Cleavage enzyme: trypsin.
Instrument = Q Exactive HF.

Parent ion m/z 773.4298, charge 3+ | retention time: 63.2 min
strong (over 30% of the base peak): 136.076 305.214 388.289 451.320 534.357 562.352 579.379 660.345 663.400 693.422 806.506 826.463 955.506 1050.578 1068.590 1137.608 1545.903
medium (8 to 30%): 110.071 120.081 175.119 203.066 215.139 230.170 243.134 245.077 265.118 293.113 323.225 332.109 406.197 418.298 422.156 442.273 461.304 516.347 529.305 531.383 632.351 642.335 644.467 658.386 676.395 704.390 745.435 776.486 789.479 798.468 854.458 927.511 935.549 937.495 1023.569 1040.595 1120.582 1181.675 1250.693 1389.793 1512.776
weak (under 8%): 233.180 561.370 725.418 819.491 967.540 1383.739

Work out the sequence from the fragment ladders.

Neutral precursor mass: 2317.268 Da, from m/z 773.4298 at charge 3+.

Series: y; read from: C-terminus; start: water plus a proton (19.018):
y1 451.320: +432.302 = K(+304.21)
y2 579.379: +128.059 = Q
y3 693.422: +114.043 = N
y4 806.506: +113.084 = L/I
y5 935.549: +129.043 = E
y6 1050.578: +115.029 = D
y7 1137.608: +87.030 = S
y8 1250.693: +113.085 = L/I
Spacing between the final y ion and MH+: 1067.58 = unidentified residues

Start at 1.007 (a proton) and follow the b series from the N-terminus:
b2 534.357: +533.350 = a gap that may be K(+304.21) + T (this step gives no order)
b3 663.400: +129.043 = E
b4 826.463: +163.063 = Y
b5 955.506: +129.043 = E
b6 1068.590: +113.084 = L/I
b7 1181.675: +113.085 = L/I
b9 1383.739: +202.064 = a gap that may be A + M, or D + S (this step gives no order)
b10 1512.776: +129.037 = E

So far the sequence reads {533.350}EYELLSDELNQK(tmtpro), with masses in place of the unread parts. Read L as L or I.

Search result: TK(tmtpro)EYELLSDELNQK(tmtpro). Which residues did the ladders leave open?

533.350 Da is TK(tmtpro), whose residues add up to 533.350.
The whole peptide comes to 2317.266 Da, against 2317.268 measured.

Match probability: 99%
Labelled peaks:
955.51 → b5
451.32 → y1
693.42 → y3
1068.59 → b6
663.40 → b3
136.08 → imm(Y)
579.38 → y2
562.35 → y2-NH3
1137.61 → y7
305.21 → cleaved tag
1050.58 → y6
826.46 → b4
534.36 → b2
806.51 → y4
1181.68 → b7
293.11 → internal EY
676.40 → y3-NH3
1040.60 → a6
937.50 → b5-H2O
927.51 → a5
1120.58 → y7-NH3
854.46 → internal K(tmtpro)EYE
798.47 → a4
332.11 → internal SDE
935.55 → y5
265.12 → internal EY-CO
1250.69 → y8
516.35 → b2-H2O
789.48 → y4-NH3
245.08 → internal DE
243.13 → internal EL
215.14 → internal EL-CO
203.07 → internal SD
1512.78 → b10
406.20 → internal YEL
422.16 → internal EYE
561.37 → y2-H2O
725.42 → internal K(tmtpro)EY
1383.74 → b9